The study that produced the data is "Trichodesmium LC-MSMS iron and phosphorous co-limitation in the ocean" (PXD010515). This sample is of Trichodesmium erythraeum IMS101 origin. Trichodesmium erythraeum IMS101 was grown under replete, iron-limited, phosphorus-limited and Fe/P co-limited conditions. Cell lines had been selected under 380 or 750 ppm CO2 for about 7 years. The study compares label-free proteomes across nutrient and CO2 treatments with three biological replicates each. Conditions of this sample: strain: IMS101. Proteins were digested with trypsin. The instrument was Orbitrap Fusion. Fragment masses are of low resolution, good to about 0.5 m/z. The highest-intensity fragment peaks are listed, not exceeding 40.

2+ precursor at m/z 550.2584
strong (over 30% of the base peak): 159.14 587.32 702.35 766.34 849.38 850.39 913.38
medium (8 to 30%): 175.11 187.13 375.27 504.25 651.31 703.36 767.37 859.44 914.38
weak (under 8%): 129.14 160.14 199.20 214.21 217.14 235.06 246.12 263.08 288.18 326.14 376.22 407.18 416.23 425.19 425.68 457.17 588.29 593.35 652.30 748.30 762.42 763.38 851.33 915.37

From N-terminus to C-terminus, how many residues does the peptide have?
9 residues long.

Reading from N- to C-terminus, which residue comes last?
R = arginine.

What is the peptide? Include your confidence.
SVFDM(+15.99)ESIR 99%

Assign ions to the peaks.
159.14  a2+
175.11  y1+
187.13  b2+
288.18  y2+
326.14  y5++
375.27  y3+
376.22  y3+ M+1
457.17  y7++
504.25  y4+
651.31  y5+
652.30  y5+ M+1
748.30  y6-H2O+
766.34  y6+
767.37  y6+ M+1
913.38  y7+
914.38  y7+ M+1